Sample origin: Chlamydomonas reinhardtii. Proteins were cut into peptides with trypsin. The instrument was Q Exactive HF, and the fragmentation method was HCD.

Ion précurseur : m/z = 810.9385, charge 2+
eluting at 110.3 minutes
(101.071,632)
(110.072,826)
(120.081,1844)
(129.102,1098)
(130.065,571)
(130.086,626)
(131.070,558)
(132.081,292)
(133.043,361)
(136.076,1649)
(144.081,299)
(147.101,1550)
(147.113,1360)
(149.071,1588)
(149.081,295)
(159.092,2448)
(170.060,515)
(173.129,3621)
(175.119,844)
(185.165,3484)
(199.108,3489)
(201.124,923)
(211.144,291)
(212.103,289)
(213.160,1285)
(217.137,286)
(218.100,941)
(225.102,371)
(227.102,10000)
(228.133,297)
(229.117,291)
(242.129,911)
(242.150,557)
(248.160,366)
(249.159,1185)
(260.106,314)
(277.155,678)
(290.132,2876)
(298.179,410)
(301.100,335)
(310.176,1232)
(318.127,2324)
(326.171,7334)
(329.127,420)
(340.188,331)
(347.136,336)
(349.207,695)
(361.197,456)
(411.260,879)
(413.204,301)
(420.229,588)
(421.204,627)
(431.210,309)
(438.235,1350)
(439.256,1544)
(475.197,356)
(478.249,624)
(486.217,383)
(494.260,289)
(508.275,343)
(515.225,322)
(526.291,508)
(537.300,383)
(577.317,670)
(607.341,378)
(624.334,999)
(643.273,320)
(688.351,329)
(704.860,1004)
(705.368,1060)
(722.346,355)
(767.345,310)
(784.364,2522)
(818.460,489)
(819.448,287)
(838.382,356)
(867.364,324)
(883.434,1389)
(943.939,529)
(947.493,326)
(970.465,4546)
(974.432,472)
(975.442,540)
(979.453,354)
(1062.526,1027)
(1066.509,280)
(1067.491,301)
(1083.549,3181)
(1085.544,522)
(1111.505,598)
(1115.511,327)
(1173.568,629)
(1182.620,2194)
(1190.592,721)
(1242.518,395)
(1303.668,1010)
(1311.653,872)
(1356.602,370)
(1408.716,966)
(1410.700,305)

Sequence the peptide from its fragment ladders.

Precursor at m/z 810.9385 and 2+, hence neutral mass 1619.862 Da.

Stepping through the y ions from the C-terminus, beginning from water plus a proton (19.018):
y1 147.113: +128.095 = K
y2 310.176: +163.063 = Y
y3 438.235: +128.059 = Q
y4 537.300: +99.065 = V
y5 624.334: +87.034 = S
y6 784.364: +160.030 = C(+57.02)
y7 883.434: +99.070 = V
y8 970.465: +87.031 = S
y9 1083.549: +113.084 = L/I
y10 1182.620: +99.071 = V
y11 1311.653: +129.033 = E
y12 1408.716: +97.063 = P
Between the last y ion and the whole peptide (MH+): 212.15 = a gap consistent with L/I + V

b series, read from the N-terminus, starting from a proton (1.007):
b2 213.160: +212.153 = a gap consistent with L/I + V
b4 439.256: +226.096 = a gap consistent with E + P

Sequence with mass gaps: <gap 212.153>PEVLSVC[Carbamidomethyl]SVQYK. L stands for leucine or isoleucine, which have the same mass.

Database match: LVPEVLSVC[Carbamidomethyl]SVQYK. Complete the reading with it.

212.153: LV, 212.152 by calculation
Peptide mass: 1619.859 Da (calculated).

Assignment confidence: near certain, 99%
Annotation:
int(VPE): 326.171
y8: 970.465
a2: 185.165
y9: 1083.549
y6: 784.364
y10: 1182.620
imm. Y: 136.076
b4: 439.256
y7: 883.434
y1: 147.113
y3: 438.235
b2: 213.160
y2: 310.176
y1-H2O: 129.102
y12^2+: 704.860
y5: 624.334
y12: 1408.716
a4: 411.260
y11: 1311.653
imm. Q: 101.071
y3-NH3: 421.204
y1-NH3: 130.086
int(PEVLS): 526.291
int(SVC[Carbamidomethyl]-H2O): 329.127
y4: 537.300
imm. C(cam): 133.043
int(C[Carbamidomethyl]SVQ): 475.197
int(SVC[Carbamidomethyl]): 347.136
y6-NH3: 767.345